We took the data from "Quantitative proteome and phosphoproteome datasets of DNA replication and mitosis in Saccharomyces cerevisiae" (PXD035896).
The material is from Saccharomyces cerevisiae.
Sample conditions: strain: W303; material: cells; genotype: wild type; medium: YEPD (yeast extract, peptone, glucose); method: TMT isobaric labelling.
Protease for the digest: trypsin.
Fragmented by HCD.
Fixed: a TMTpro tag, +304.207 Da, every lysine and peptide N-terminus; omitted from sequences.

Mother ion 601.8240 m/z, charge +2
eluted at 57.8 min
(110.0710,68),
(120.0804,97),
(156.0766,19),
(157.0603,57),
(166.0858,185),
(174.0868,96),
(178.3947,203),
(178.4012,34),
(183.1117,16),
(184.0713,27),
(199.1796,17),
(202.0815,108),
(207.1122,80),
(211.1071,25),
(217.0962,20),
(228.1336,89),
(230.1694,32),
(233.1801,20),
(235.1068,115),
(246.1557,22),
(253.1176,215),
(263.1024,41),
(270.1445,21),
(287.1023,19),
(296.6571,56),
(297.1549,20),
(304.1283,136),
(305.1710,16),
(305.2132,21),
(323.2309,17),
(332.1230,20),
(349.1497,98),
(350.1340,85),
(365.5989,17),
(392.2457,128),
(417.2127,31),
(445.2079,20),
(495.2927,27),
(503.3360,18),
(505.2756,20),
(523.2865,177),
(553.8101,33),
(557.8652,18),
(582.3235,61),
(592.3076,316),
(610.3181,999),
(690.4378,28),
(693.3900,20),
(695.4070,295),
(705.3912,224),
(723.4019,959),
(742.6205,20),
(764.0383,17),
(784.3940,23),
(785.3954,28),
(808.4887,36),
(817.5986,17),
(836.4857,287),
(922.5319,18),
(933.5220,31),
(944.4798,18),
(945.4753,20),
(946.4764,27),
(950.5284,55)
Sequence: SMSILNSF
Probability correct: 99%
Runners-up: none found
Modifications: only the fixed ones | Elemental formula: C47[13C]7H88N10[15N]2O16S | Theoretical neutral mass: 1201.6338 Da | Precursor error: -0.3 ppm | Share of listed intensity explained: 78% | Bond coverage: 7 of 7 | Neutral mass: 1201.633 Da | Termini: one end was not made by the enzyme | Residues the ladder does not order: none
Explained peaks:
120.0804: immonium F
166.0858: y_1
174.0868: int(NS-CO)
184.0713: int(NS-H2O)
202.0815: int(NS)
228.1336: int(LN)
235.1068: y_2-H2O
253.1176: y_2
305.2132: cleaved tag
349.1497: y_3-H2O
350.1340: y_3-NH3
392.2457: b_1
495.2927: a_2
505.2756: b_2-H2O
523.2865: b_2
582.3235: a_3
592.3076: b_3-H2O
610.3181: b_3
695.4070: a_4
705.3912: b_4-H2O
723.4019: b_4
808.4887: a_5
836.4857: b_5
922.5319: a_6
950.5284: b_6